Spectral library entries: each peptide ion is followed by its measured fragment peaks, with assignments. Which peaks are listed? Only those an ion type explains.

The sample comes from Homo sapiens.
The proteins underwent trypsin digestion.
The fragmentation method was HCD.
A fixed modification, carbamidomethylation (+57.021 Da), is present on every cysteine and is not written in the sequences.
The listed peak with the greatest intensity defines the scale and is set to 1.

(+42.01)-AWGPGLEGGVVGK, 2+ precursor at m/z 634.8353
127.086 = 0.04 "int GP-CO"
129.101 = 0.05 "y1-H2O"
130.085 = 0.02 "y1-NH3"
147.113 = 0.07 "y1"
155.080 = 0.06 "int GP"
159.091 = 0.19 "immonium W"
204.135 = 0.22 "y2"
212.103 = 0.06 "int GPG"
268.165 = 0.04 "int PGL"
272.140 = 0.34 "a2"
282.123 = 0.15 "b2-H2O"
300.133 = 0.12 "b2"
303.204 = 0.13 "y3"
325.186 = 0.03 "int GPGL"
339.144 = 0.05 "b3-H2O"
357.154 = 0.10 "b3"
397.208 = 0.04 "int PGLE"
402.271 = 0.04 "y4"
454.228 = 0.05 "int PGLEG"
456.761 = 0.52 "y10 2+"
459.292 = 0.04 "y5"
476.268 = 0.06 "y11-H2O 2+"
485.271 = 0.12 "y11 2+"
511.249 = 0.05 "int PGLEGG"
516.314 = 0.23 "y6"
569.796 = 0.06 "y12-NH3 2+"
645.358 = 0.25 "y7"
758.443 = 0.10 "y8"
815.463 = 0.23 "y9"
912.514 = 0.48 "y10"
969.536 = 1.00 "y11"
Probability correct: 99%